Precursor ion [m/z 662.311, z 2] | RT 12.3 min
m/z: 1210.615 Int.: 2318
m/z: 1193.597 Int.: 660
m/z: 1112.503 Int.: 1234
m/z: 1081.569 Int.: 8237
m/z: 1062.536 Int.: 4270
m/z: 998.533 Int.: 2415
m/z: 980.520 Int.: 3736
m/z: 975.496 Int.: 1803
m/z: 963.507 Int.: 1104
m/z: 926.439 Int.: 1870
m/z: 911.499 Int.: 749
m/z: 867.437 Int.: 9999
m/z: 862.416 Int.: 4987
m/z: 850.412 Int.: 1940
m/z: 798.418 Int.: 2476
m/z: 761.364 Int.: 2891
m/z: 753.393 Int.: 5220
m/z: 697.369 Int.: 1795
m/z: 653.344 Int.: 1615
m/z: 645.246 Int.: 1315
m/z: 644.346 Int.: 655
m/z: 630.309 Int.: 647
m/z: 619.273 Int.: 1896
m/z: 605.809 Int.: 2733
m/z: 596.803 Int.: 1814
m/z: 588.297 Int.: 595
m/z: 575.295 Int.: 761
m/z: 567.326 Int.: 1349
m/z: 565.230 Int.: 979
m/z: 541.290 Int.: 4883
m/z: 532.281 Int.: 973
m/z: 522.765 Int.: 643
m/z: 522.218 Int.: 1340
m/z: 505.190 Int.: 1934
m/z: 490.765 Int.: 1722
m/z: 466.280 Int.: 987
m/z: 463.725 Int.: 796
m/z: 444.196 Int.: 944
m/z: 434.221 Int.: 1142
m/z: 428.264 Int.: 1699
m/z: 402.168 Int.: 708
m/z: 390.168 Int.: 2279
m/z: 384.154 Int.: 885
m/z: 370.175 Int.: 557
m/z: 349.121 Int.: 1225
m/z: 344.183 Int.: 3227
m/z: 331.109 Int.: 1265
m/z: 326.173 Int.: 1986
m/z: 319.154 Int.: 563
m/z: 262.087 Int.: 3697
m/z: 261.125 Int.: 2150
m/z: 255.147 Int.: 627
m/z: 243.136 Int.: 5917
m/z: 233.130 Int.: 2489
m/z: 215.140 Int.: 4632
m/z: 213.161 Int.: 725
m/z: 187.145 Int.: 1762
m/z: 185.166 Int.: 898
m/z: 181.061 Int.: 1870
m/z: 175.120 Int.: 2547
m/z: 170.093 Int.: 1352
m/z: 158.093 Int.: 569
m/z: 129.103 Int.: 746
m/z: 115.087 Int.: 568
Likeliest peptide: NM[+15.9949]SLTGEM[+15.9949]PGVR, almost certain, 99%
Modifications: oxidation on M2 and oxidation on M8; Bond coverage: 7 of 11
Marked peaks:
m/z: 1210.615 Int.: 2318 (unknown)
m/z: 1193.597 Int.: 660 (unknown)
m/z: 1112.503 Int.: 1234 (unknown)
m/z: 1081.569 Int.: 8237 (unknown)
m/z: 1062.536 Int.: 4270 (y10)
m/z: 998.533 Int.: 2415 (y10-CH4SO)
m/z: 980.520 Int.: 3736 (unknown)
m/z: 975.496 Int.: 1803 (y9)
m/z: 963.507 Int.: 1104 (unknown)
m/z: 926.439 Int.: 1870 (unknown)
m/z: 911.499 Int.: 749 (y9-CH4SO)
m/z: 867.437 Int.: 9999 (unknown)
m/z: 862.416 Int.: 4987 (y8)
m/z: 850.412 Int.: 1940 (unknown)
m/z: 798.418 Int.: 2476 (y8-CH4SO)
m/z: 761.364 Int.: 2891 (y7)
m/z: 753.393 Int.: 5220 (unknown)
m/z: 697.369 Int.: 1795 (y7-CH4SO)
m/z: 653.344 Int.: 1615 (unknown)
m/z: 645.246 Int.: 1315 (unknown)
m/z: 644.346 Int.: 655 (unknown)
m/z: 630.309 Int.: 647 (prec-CH4SO++)
m/z: 619.273 Int.: 1896 (unknown)
m/z: 605.809 Int.: 2733 (unknown)
m/z: 596.803 Int.: 1814 (unknown)
m/z: 588.297 Int.: 595 (unknown)
m/z: 575.295 Int.: 761 (y5)
m/z: 567.326 Int.: 1349 (unknown)
m/z: 565.230 Int.: 979 (unknown)
m/z: 541.290 Int.: 4883 (unknown)
m/z: 532.281 Int.: 973 (unknown)
m/z: 522.765 Int.: 643 (y10-H2O++)
m/z: 522.218 Int.: 1340 (unknown)
m/z: 505.190 Int.: 1934 (unknown)
m/z: 490.765 Int.: 1722 (unknown)
m/z: 466.280 Int.: 987 (unknown)
m/z: 463.725 Int.: 796 (unknown)
m/z: 444.196 Int.: 944 (b4-H2O)
m/z: 434.221 Int.: 1142 (unknown)
m/z: 428.264 Int.: 1699 (y4)
m/z: 402.168 Int.: 708 (unknown)
m/z: 390.168 Int.: 2279 (unknown)
m/z: 384.154 Int.: 885 (unknown)
m/z: 370.175 Int.: 557 (unknown)
m/z: 349.121 Int.: 1225 (b3)
m/z: 344.183 Int.: 3227 (unknown)
m/z: 331.109 Int.: 1265 (b3-H2O)
m/z: 326.173 Int.: 1986 (unknown)
m/z: 319.154 Int.: 563 (unknown)
m/z: 262.087 Int.: 3697 (b2)
m/z: 261.125 Int.: 2150 (unknown)
m/z: 255.147 Int.: 627 (unknown)
m/z: 243.136 Int.: 5917 (unknown)
m/z: 233.130 Int.: 2489 (unknown)
m/z: 215.140 Int.: 4632 (unknown)
m/z: 213.161 Int.: 725 (unknown)
m/z: 187.145 Int.: 1762 (unknown)
m/z: 185.166 Int.: 898 (unknown)
m/z: 181.061 Int.: 1870 (unknown)
m/z: 175.120 Int.: 2547 (y1)
m/z: 170.093 Int.: 1352 (unknown)
m/z: 158.093 Int.: 569 (y1-NH3)
m/z: 129.103 Int.: 746 (unknown)
m/z: 115.087 Int.: 568 (unknown)
Looks chimeric with: IETLNGETYKR/2 at m/z 662.35, with b2 243.136, b3 344.183, y3 466.280, y4 567.326, y6 753.393, y7 867.437, y8 980.520, y9 1081.569, y10 1210.615

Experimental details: The sample: material: cells; genotype: wild type; treatment: electron donor: ethanol; dose: 20 mM; medium: sulfate basal medium with cobalt and vitamin B12; time: mid-exponential phase. Proteins were proteolysed with trypsin. MS2 spectra: HCD, acquired on Orbitrap Exploris 480.